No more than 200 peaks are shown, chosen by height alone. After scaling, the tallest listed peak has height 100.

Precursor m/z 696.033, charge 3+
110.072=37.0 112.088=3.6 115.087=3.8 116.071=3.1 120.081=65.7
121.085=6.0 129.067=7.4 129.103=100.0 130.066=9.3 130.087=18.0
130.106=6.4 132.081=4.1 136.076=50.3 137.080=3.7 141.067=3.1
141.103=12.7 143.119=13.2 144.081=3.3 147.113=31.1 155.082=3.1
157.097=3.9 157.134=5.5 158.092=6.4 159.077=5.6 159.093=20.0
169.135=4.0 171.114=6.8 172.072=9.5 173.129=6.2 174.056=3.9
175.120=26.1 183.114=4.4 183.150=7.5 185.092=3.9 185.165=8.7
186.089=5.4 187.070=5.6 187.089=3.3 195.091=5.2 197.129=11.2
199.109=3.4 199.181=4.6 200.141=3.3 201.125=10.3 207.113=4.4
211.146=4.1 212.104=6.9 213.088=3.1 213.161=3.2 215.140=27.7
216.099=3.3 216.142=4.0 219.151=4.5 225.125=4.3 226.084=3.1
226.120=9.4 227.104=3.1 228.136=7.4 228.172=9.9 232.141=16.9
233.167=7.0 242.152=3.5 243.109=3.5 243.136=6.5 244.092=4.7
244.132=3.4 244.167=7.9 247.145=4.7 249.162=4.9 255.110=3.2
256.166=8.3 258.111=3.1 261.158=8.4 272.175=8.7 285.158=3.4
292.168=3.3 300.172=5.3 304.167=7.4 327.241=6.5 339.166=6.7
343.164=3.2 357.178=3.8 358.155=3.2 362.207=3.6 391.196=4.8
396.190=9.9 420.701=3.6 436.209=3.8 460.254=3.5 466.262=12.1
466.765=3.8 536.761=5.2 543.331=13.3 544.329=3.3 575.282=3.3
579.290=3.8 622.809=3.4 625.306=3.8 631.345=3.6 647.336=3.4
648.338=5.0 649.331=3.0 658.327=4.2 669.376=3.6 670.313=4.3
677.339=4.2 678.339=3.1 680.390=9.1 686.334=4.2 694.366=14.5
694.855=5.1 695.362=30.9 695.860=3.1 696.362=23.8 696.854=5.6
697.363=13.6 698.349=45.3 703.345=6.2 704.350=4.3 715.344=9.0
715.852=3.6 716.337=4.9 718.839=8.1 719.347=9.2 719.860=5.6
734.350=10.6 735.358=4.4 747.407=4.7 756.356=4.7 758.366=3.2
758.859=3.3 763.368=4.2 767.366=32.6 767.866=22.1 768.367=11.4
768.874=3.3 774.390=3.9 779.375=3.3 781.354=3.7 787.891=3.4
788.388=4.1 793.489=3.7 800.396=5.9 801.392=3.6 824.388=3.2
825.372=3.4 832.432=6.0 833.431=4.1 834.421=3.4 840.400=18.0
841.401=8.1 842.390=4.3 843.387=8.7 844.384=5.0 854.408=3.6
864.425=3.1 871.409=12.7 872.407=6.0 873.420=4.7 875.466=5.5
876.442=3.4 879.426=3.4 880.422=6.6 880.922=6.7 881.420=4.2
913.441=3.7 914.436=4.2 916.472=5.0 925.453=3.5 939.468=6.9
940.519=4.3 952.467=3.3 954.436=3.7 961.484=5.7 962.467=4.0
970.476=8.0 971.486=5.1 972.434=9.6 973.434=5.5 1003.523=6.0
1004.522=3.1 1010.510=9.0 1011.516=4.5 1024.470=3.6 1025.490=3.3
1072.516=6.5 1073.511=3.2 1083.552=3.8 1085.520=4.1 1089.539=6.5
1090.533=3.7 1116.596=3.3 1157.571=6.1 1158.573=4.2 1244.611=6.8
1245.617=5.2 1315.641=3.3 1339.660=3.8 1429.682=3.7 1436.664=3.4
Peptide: KYLNEVQQIVHGWETNK
Chance of being right: 0.90
Chemical formula: C94H144N26O28
Intensity explained: 25%
Cleavages seen: 12 of 16
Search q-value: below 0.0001
Order taken from the database: K1-Y2, L3-E5, W13-E14
Interpreted peaks: y1 = 147.113 | y2 = 261.158 | y3 = 362.207 | y5++ = 339.166 | y6 = 734.350 | y7 = 871.409 | y7++ = 436.209 | y8 = 970.476 | b2 = 292.168 | b5 = 648.338 | b6 = 747.407 | b7 = 875.466 | b8 = 1003.523 | y1-H2O = 129.103 | y1-NH3 = 130.087 | y2-NH3 = 244.132 | y6-H2O = 716.337 | y8-H2O = 952.467 | b16-H2O++ = 961.484 | int. NEV = 343.164 | int. YLN = 391.196 | H immonium = 110.072 | Y immonium = 136.076 | W immonium = 159.093 | y1-H2O iso1 = 130.106 | Y immonium iso1 = 137.080 | y6 iso1 = 735.358 | y7 iso1 = 872.407 | y8 iso1 = 971.486 | b8 iso1 = 1004.522
Likely co-fragmented peptide: EINGAGINASFAVHQDIDGR, charge 3, m/z 695.35; its peaks: y1 = 175.120 | y2 = 232.141 | b2 = 243.136 | b3 = 357.178 | y4 = 460.254 | y5 = 575.282 | y6 = 703.345 | y7 = 840.400 | y8 = 939.468 | y9 = 1010.510 | y10 = 1157.571 | y11 = 1244.611 | y12 = 1315.641 | y13 = 1429.682

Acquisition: For digestion, trypsin was used. The method of fragmentation was HCD.